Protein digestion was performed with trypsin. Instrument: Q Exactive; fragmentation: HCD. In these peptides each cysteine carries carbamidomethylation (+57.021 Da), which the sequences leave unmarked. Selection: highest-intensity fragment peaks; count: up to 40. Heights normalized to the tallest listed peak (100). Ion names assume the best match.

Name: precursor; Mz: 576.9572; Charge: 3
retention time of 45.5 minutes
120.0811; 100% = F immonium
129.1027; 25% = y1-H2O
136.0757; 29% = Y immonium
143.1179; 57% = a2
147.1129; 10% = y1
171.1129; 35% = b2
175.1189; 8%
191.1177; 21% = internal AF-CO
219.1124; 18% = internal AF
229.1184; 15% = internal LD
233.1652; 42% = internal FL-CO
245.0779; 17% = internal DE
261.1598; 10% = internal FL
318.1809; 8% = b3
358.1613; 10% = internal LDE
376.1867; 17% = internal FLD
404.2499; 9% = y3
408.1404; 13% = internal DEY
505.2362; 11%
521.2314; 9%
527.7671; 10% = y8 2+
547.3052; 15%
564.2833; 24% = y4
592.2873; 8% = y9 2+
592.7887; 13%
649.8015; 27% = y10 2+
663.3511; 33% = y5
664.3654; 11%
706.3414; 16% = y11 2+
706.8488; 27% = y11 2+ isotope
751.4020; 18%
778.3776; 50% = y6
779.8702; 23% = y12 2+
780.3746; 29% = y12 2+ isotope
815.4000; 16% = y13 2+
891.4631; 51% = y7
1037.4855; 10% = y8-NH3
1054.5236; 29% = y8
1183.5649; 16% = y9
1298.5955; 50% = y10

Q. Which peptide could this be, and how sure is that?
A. {"VAFLDEYLDVCKEK": "99%"}